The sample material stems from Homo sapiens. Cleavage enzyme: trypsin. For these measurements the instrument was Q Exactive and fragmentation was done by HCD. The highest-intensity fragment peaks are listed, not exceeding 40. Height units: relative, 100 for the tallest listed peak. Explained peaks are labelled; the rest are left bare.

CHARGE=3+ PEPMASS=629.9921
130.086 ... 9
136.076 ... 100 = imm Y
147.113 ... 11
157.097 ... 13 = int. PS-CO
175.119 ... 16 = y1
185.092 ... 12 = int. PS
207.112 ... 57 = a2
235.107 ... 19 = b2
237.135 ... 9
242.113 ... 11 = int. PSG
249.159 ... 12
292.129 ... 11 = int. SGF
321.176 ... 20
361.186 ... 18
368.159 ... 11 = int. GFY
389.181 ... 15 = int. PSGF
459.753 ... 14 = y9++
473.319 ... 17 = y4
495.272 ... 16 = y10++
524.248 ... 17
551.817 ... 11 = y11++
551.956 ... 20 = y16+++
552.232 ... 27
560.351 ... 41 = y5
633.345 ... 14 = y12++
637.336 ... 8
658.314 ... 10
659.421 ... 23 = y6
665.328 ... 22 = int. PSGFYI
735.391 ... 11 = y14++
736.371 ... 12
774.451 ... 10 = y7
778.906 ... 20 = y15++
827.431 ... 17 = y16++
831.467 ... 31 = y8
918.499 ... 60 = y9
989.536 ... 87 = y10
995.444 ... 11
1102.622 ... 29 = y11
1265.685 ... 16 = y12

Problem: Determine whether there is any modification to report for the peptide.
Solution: None to report.

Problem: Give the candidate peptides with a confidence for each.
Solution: YAPSGFYIASGDVSGKLR [99%]